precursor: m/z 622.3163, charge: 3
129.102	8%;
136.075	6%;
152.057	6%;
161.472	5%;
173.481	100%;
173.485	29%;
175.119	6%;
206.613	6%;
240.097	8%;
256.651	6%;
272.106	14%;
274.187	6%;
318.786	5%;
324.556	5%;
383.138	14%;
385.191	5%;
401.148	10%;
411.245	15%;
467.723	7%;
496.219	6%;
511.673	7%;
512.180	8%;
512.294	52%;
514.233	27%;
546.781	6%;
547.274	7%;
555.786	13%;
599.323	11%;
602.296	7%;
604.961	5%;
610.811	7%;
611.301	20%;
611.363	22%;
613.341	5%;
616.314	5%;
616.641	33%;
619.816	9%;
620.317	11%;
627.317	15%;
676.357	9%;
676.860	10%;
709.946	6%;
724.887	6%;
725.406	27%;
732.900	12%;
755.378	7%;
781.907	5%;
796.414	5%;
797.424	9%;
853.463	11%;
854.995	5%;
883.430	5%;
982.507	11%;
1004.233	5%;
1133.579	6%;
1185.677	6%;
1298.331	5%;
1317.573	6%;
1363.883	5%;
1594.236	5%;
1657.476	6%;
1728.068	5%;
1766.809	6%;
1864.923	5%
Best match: C(pyrocam)KELLQQEQNVTHVR
Confidence: moderate, 75%
Explained peaks: y1 175.12, y4^2 256.65, b2 272.11, y2 274.19, b3-H2O 383.14, b3 401.15, y3 411.25, b4-H2O 496.22, y4 512.29, b4 514.23, y9-H2O^2 546.78, y9-NH3^2 547.27, y9^2 555.79, a5 599.32, y10-H2O^2 610.81, y10-NH3^2 611.30, y5 611.36, prec-H2O^3 616.31, prec-NH3^3 616.64, y10^2 619.82, y10^2 iso1 620.32, b5 627.32, y11^2 676.36, y11^2 iso1 676.86, y6 725.41, y12^2 732.90, b6 755.38, y13^2 797.42, y7 853.46, b7 883.43, y8 982.51, prec 1864.92

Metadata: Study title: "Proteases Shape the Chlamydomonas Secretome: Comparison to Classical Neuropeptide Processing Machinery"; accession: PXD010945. The sample is from Chlamydomonas reinhardtii. Proteins were digested with trypsin. The measurements used Orbitrap Fusion as the mass spectrometer and HCD for fragmentation.